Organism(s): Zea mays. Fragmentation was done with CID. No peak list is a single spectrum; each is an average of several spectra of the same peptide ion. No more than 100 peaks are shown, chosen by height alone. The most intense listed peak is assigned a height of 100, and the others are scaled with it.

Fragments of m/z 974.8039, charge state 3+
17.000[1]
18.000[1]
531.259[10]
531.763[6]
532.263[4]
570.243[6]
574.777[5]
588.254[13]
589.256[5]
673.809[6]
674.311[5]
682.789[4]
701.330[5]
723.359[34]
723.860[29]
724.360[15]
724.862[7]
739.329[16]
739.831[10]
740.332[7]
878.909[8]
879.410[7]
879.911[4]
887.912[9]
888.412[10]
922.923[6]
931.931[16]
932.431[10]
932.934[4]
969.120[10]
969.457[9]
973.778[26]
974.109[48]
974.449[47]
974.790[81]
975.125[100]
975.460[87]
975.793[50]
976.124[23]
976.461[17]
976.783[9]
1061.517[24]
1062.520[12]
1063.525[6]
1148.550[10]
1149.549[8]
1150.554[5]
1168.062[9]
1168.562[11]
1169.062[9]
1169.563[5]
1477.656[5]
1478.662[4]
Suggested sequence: SNSADLPPHQEIGMPSLSPTMTEGNIAK
Confidence in the match: low, 60%
Alternatives: another sequence or form (low, 40%)
Peak labels: prec^3 M+1 = 975.13, prec^3 M+2 = 975.46, prec^3 = 974.79, prec^3 M+3 = 975.79, y14^2 = 723.36, y14^2 M+1 = 723.86, y10 = 1061.52, b14^2 = 739.33, y14^2 M+2 = 724.36, b6 = 588.25, y10 M+1 = 1062.52, y22^2 M+1 = 1168.56, y11 = 1148.55, prec-NH3^3 = 969.12, b17^2 M+1 = 888.41, y10^2 = 531.26, b14^2 M+1 = 739.83, y22^2 M+2 = 1169.06, prec-NH3^3 M+1 = 969.46, y22^2 = 1168.06, b17^2 = 887.91, b17-H2O^2 = 878.91, y11 M+1 = 1149.55, b17-H2O^2 M+1 = 879.41, y14^2 M+3 = 724.86, b14^2 M+2 = 740.33, b13^2 = 673.81, y10^2 M+1 = 531.76, b18-NH3^2 = 922.92, b6-H2O = 570.24, y10 M+2 = 1063.53, PPHQE internal = 589.26, b13^2 M+1 = 674.31, y22^2 M+3 = 1169.56, y11^2 = 574.78, y11 M+2 = 1150.55, b14 = 1477.66, b14 M+1 = 1478.66, y10^2 M+2 = 532.26, b17-H2O^2 M+2 = 879.91